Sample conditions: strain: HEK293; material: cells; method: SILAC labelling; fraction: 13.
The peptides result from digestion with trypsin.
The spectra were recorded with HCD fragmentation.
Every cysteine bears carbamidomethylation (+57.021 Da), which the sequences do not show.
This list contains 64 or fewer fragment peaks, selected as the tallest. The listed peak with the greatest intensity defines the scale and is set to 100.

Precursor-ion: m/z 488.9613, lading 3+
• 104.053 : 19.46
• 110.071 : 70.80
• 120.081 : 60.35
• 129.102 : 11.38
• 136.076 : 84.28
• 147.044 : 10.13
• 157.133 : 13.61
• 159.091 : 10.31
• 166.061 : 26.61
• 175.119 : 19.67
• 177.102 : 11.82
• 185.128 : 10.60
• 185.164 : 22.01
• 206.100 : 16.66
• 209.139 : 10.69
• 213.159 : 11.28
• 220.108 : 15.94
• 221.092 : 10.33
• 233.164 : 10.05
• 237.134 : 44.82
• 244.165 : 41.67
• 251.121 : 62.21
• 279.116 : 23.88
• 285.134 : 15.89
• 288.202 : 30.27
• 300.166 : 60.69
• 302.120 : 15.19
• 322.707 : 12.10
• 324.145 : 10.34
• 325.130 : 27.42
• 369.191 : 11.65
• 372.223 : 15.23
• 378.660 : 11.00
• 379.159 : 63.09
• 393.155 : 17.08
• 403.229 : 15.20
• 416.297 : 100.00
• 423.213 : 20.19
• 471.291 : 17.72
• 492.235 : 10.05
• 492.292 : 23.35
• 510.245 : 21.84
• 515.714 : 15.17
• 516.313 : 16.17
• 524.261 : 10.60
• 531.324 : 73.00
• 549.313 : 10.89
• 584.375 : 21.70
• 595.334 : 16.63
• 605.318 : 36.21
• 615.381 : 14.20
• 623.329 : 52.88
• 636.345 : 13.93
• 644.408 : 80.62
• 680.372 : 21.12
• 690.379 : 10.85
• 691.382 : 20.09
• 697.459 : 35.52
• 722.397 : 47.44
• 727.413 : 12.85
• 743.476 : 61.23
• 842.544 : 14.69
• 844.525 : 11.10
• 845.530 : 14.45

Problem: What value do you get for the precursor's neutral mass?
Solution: Evaluating 3 × (m/z − 1.00728) gives 1463.862 Da.

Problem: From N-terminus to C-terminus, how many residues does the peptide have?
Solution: Residue count: 12.

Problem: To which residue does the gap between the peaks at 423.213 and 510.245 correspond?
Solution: Here the gap is 87.032, a match for serine (S) with its residue mass of 87.032.

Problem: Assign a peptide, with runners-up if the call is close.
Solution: VHWSLVVIDLRK
Conf.: 0.99
Other candidates: nothing close

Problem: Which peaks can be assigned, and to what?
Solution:
- y3, 416.30
- y5, 644.41
- y4, 531.32
- Imm-H, 110.07
- y6, 743.48
- b5, 623.33
- b6, 722.40
- b2, 237.13
- b5-18, 605.32
- b4, 510.25
- b3, 423.21
- a5, 595.33
- y7, 842.54
- y5^2, 322.71
- y1-18, 129.10
- a2, 209.14
- internal HWSL, 524.26
- Imm-W, 159.09
- b4-18, 492.24

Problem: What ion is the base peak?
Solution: Ion y3 is the peak at m/z 416.297: the last 3 residues (LRK), charge 1+.

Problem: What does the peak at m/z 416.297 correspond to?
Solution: m/z 416.297 is labelled y3, which refers to the last 3 residues (LRK), charge 1+.

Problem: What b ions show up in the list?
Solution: b2, b3, b4, b5 and b6.

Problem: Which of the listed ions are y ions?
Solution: y3, y4, y5, y6 and y7.